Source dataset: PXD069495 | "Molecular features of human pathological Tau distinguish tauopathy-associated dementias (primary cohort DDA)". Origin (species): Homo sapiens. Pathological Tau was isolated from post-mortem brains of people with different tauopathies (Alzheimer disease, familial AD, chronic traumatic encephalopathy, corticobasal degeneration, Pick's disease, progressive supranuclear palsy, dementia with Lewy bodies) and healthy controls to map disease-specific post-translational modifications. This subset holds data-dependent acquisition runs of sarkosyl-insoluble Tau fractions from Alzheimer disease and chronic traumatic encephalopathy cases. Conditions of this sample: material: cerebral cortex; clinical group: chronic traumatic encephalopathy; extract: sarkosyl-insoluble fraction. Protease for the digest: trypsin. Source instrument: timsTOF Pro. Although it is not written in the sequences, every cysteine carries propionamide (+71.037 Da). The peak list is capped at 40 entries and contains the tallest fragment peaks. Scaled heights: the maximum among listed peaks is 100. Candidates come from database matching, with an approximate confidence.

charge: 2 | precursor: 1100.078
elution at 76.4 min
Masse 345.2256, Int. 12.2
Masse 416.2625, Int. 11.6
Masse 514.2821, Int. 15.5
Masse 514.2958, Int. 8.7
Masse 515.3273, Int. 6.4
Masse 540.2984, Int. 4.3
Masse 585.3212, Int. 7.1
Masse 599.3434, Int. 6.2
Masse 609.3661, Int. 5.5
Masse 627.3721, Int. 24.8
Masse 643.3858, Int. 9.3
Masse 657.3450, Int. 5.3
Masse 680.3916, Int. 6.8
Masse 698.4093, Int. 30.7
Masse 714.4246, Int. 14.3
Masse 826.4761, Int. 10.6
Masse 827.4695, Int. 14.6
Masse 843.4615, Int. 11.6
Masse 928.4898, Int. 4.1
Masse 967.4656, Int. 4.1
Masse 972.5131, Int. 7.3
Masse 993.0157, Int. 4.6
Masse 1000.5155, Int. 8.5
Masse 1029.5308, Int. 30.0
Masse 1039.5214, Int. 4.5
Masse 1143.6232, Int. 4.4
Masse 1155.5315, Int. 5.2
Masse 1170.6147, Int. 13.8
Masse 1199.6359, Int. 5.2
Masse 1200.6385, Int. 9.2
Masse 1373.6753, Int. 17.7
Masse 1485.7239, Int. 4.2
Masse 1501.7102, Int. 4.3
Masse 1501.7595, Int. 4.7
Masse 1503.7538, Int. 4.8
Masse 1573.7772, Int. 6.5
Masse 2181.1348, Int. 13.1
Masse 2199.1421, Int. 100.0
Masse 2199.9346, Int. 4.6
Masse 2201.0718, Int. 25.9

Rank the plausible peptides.
TLEVALAQCGLGEEAQVAAVR
Confidence in the match: 99%

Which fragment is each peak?
2199.1421 prec; 698.4093 b7; 1029.5308 y10; 627.3721 b6; 1373.6753 y13; 514.2821 b5; 714.4246 y7; 1170.6147 b11; 345.2256 y3; 416.2625 y4; 843.4615 y8; 826.4761 b8; 643.3858 y6; 1000.5155 b9; 972.5131 y9; 680.3916 b7-H2O; 515.3273 y5; 609.3661 b6-H2O; 1199.6359 y12; 1501.7595 y14; 993.0157 y19++; 1039.5214 b10-H2O; 1485.7239 b14; 928.4898 y18++

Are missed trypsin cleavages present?
None present.

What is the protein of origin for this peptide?
Carnosine synthase 1 (CARNS1, A5YM72), residues 269 to 289.